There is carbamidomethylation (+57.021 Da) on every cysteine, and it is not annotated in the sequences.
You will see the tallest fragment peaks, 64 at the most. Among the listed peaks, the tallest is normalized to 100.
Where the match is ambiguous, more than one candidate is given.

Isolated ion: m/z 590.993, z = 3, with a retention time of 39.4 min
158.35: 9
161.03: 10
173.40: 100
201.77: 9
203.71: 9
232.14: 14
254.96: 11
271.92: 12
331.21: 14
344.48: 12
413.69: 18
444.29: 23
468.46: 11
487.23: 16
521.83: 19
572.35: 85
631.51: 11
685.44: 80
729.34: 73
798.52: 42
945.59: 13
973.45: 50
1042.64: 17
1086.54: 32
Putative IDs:
#1 GVQDGFAPGSGLLRLQR [0.60]
Peak labels: 572.35 = y4, 685.44 = y5, 973.45 = b11, 798.52 = y6, 1086.54 = b12

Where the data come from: Organism: Ferrimicrobium acidiphilum DSM 19497. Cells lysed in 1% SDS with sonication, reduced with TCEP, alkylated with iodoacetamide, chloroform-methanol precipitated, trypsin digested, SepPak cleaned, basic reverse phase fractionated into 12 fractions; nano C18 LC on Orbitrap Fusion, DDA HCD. Digestion enzyme: trypsin. Fragmentation was carried out by HCD, with Orbitrap Fusion as the instrument.